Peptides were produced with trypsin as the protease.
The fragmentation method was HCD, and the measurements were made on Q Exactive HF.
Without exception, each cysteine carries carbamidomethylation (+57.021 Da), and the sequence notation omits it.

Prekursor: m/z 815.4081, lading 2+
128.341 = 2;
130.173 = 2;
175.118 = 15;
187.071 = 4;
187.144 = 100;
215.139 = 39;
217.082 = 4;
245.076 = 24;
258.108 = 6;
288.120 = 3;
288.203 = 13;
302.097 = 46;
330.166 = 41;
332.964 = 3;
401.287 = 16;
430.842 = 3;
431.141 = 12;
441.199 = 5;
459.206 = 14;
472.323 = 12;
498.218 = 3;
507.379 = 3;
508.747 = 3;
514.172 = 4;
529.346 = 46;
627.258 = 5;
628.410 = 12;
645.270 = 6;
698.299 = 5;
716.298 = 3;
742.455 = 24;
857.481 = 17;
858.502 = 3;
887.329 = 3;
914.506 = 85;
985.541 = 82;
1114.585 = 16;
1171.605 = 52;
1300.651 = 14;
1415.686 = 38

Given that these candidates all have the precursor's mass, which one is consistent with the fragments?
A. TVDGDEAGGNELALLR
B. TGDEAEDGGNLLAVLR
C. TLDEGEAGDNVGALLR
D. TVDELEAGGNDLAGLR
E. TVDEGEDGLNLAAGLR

TLDEGEAGDNVGALLR, labeled C.

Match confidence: 0.99
Assigned peaks: 175.118 is y1, 187.071 is internal EG, 187.144 is a2, 215.139 is b2, 217.082 is internal DE-CO, 245.076 is internal DE, 258.108 is internal GEA, 288.203 is y2, 302.097 is internal DEG, 330.166 is b3, 401.287 is y3, 431.141 is internal DEGE, 441.199 is b4-H2O, 459.206 is b4, 472.323 is y4, 498.218 is b5-H2O, 529.346 is y5, 627.258 is b6-H2O, 628.410 is y6, 645.270 is b6, 698.299 is b7-H2O, 742.455 is y7, 857.481 is y8, 914.506 is y9, 985.541 is y10, 1114.585 is y11, 1171.605 is y12, 1300.651 is y13, 1415.686 is y14